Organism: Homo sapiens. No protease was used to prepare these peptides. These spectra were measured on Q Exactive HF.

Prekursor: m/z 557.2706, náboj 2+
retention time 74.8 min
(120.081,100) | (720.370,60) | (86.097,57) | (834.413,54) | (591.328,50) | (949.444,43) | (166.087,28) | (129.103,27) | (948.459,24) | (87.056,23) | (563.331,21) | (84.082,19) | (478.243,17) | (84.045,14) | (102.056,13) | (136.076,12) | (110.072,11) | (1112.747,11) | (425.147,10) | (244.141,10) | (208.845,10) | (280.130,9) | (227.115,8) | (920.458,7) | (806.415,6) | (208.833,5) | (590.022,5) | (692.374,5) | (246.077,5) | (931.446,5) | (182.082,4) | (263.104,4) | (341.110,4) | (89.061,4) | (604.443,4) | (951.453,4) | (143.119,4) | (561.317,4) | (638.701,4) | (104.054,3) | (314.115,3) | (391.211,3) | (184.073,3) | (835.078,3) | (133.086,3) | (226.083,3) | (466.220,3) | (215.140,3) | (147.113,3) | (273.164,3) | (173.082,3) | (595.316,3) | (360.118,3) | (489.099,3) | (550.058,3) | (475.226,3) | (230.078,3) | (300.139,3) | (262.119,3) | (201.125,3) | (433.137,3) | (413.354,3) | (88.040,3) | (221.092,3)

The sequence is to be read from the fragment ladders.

Precursor m/z 557.2706 at 2+ works out to 1112.527 Da neutral mass.

b ladder, starting at 1.007 for a proton, read from the N-terminus:
b2 244.141: +243.134 = a gap, perhaps D + K, or R + S
b3 391.211: +147.070 = F
b4 478.243: +87.032 = S
b5 591.328: +113.085 = L/I
b6 720.370: +129.042 = E
b7 834.413: +114.043 = N
b8 948.459: +114.046 = N
Last b ion to MH+ minus water: 147.06 = F

Partial sequence: {243.134}FSLENNF. I and L are not distinguished.

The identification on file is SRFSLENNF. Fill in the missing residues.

243.134 Da is SR, whose residues add up to 243.133.
Whole peptide: calculated 1112.525 Da, measured 1112.527.

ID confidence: firm, 99%
Interpreted peaks: 120.081: imm. F, 720.370: b6+, 86.097: imm. L/I, 834.413: b7+, 591.328: b5+, 166.087: y1+, 948.459: b8+, 87.056: imm. N, 563.331: a5+, 478.243: b4+, 84.045: imm. E-H2O, 102.056: imm. E, 244.141: b2+, 280.130: y2+, 227.115: b2-NH3+, 920.458: a8+, 806.415: a7+, 692.374: a6+, 263.104: y2-NH3+, 391.211: b3+, 466.220: b8-NH3++, 262.119: y2-H2O+, 201.125: int SL